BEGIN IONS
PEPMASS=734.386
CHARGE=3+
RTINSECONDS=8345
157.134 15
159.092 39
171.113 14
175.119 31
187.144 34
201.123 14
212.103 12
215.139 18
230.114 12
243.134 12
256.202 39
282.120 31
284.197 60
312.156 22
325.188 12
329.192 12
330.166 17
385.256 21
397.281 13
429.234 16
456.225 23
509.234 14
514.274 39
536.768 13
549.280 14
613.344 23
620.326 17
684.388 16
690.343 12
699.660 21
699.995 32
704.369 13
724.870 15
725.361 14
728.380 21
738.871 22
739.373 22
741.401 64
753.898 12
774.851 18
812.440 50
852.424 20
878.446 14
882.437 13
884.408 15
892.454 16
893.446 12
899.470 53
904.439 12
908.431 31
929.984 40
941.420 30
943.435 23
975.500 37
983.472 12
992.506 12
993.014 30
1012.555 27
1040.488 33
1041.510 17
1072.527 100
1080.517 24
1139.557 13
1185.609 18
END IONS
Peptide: QTLPATLPHWTVHEQSISR
Confidence in the match: good
Elemental formula: C98H153N29O29
Cleavages seen: 5 of 18
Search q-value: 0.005
Precursor neutral mass: 2200.136 Da
Order not shown by the fragments: Q1-T2, P4-L7, H9-S18
Matched peaks:
imm(W): 159.092
y1: 175.119
b2-H2O: 212.103
b2: 230.114
b3-H2O: 325.188
y16 3+: 620.326
y11 2+: 690.343
parent-H2O 3+: 728.380
y12 2+: 738.871
y12 2+ 13C: 739.373
y16 2+: 929.984

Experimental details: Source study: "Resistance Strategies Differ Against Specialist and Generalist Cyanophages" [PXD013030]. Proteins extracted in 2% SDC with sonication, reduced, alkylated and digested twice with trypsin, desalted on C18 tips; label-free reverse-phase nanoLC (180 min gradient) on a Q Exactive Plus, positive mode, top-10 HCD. Recorded for this sample: organism: Synechococcus; treatment: cyanophage infection. Proteins were digested with trypsin. For these spectra the fragmentation method was HCD.